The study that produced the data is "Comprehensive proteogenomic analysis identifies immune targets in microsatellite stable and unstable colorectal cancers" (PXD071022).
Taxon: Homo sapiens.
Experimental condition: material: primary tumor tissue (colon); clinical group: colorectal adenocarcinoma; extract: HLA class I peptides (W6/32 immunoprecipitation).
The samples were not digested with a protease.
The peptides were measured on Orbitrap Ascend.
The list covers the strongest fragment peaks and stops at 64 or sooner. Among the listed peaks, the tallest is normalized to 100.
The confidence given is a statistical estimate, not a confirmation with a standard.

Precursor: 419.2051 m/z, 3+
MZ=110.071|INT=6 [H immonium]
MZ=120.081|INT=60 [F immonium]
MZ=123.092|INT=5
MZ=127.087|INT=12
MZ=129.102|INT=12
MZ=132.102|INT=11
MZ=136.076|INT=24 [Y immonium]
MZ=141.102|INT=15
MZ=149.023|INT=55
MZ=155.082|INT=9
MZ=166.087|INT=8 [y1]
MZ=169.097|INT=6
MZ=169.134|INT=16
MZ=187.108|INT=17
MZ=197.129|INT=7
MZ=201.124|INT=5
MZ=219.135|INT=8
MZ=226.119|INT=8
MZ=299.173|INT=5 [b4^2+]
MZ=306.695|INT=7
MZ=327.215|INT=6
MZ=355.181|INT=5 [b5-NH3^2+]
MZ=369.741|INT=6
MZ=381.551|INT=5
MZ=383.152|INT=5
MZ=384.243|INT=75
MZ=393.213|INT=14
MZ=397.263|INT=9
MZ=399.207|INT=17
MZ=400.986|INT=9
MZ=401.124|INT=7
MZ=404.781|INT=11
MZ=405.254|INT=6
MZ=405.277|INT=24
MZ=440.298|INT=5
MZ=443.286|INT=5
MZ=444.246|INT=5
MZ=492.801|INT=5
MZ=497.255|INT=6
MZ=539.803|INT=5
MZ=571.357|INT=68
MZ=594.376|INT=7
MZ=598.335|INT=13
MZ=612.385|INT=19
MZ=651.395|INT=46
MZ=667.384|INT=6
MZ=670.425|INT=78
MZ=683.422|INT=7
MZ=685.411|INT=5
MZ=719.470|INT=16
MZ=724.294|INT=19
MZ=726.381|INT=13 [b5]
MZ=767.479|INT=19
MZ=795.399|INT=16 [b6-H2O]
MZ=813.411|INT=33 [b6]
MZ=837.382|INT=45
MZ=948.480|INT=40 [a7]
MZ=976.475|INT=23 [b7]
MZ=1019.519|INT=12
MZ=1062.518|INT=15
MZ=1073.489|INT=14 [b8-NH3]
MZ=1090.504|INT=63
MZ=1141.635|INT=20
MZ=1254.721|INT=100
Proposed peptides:
* RRFHESYNF: 98%
Modifications: none | Chemical formula: C57H78N18O15 | Error: +3.2 ppm | Backbone bonds with an ion: 5 of 8 | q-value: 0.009 | Organism: Homo sapiens